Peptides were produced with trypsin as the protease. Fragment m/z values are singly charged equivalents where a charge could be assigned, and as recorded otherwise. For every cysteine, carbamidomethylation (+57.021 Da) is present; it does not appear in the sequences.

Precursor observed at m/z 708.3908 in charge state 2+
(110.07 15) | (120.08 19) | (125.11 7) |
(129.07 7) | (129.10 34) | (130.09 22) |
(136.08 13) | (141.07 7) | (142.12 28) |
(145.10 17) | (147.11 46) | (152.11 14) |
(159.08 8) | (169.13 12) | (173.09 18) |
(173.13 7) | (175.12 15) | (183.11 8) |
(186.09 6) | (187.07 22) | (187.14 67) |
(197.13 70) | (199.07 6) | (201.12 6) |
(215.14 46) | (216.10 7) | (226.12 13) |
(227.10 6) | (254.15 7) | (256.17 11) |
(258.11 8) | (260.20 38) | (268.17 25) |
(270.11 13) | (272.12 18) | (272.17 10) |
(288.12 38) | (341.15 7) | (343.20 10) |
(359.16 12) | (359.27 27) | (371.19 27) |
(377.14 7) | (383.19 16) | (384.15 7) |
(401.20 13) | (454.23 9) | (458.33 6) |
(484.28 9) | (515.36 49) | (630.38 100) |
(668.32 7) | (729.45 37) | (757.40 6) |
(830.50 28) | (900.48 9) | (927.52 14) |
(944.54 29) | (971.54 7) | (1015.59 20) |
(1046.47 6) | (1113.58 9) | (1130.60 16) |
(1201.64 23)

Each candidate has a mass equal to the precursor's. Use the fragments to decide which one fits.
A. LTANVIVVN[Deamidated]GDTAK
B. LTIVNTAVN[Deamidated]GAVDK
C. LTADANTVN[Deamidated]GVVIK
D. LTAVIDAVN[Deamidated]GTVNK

C, peptide LTADANTVN[Deamidated]GVVIK.

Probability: 0.99
Explained peaks:
- 147.11: y1
- 260.20: y2
- 359.27: y3
- 458.33: y4
- 515.36: y5
- 630.38: y6
- 729.45: y7
- 830.50: y8
- 944.54: y9
- 1015.59: y10
- 1130.60: y11
- 1201.64: y12
- 215.14: b2
- 401.20: b4
- 129.10: y1-H2O
- 130.09: y1-NH3
- 927.52: y9-NH3
- 1113.58: y11-NH3
- 197.13: b2-H2O
- 268.17: b3-H2O
- 383.19: b4-H2O
- 454.23: b5-H2O
- 187.14: a2
- 145.10: TA-CO internal
- 159.08: AD-CO internal
- 173.09: TA internal
- 173.13: TV-CO internal
- 183.11: TV-H2O internal
- 186.09: AN internal
- 187.07: AD internal
- 201.12: TV internal
- 216.10: NT internal
- 256.17: GVV internal
- 258.11: ADA internal
- 270.11: TAD-H2O internal
- 272.12: VN[Deamidated]G internal
- 288.12: TAD internal
- 359.16: TADA internal
- 371.19: VN[Deamidated]GV internal